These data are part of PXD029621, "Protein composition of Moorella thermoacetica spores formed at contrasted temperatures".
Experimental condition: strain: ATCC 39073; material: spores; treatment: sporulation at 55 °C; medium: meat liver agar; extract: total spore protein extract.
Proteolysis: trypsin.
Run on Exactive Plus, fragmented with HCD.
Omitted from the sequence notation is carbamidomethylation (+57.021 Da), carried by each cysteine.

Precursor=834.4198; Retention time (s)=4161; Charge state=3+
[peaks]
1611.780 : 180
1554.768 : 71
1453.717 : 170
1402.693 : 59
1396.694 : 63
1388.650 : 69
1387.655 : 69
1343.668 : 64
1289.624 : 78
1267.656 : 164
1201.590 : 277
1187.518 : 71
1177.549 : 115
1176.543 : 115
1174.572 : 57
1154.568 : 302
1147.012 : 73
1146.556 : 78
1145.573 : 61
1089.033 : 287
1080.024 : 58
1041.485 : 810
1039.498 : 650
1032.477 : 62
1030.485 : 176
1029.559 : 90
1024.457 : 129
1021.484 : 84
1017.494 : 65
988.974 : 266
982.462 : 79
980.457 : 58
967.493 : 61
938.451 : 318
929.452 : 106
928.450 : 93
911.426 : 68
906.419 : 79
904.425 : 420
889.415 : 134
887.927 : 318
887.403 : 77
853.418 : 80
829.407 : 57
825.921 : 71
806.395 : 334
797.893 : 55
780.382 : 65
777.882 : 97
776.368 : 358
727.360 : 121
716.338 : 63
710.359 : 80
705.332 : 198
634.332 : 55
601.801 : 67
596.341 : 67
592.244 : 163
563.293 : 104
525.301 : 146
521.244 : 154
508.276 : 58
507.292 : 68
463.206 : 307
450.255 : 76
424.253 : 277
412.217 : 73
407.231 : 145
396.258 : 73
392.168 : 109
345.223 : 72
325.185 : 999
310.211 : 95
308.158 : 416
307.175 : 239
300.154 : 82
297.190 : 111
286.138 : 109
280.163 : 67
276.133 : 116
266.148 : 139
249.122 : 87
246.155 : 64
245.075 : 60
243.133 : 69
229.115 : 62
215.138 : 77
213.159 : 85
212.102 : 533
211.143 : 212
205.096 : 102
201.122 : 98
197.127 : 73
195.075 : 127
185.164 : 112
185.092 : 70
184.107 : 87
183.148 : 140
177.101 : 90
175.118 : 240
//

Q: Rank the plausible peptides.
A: NPLVTTTYGTGELIHQALEAGCR
Est. probability: 99%

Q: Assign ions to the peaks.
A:
- y1, 175.12
- int PL-CO, 183.15
- a2, 184.11
- int LV-CO, 185.16
- b2-NH3, 195.08
- int VT, 201.12
- int PL, 211.14
- b2, 212.10
- int LV, 213.16
- int EL-CO, 215.14
- int EL, 243.13
- a3, 297.19
- int GEL, 300.15
- b3-H2O, 307.18
- b3-NH3, 308.16
- int PLV, 310.21
- b3, 325.19
- y3, 392.17
- a4, 396.26
- b4-NH3, 407.23
- b4, 424.25
- y4, 463.21
- b5-H2O, 507.29
- b5-NH3, 508.28
- y9^2, 521.24
- b5, 525.30
- y5, 592.24
- y11^2, 634.33
- y6, 705.33
- y13^2, 727.36
- y7, 776.37
- y14^2, 777.88
- y15^2, 806.40
- y8-NH3, 887.40
- y16^2, 887.93
- y8, 904.43
- y17-H2O^2, 929.45
- y17^2, 938.45
- y18-NH3^2, 980.46
- y18^2, 988.97
- y9-NH3, 1024.46
- y19-H2O^2, 1030.49
- y19^2, 1039.50
- y9, 1041.49
- y20-H2O^2, 1080.02
- y20^2, 1089.03
- y21^2, 1145.57
- y10, 1154.57
- y11, 1267.66
- y12, 1396.69
- y13, 1453.72
- y14, 1554.77
- y15, 1611.78

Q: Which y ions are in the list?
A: y1, y3, y4, y5, y6, y7, y8, y9, y10, y11, y12, y13, y14, y15, y16, y17, y18, y19, y20 and y21.

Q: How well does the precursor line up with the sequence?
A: A theoretical m/z of 834.4200 puts the error at -0.2 ppm.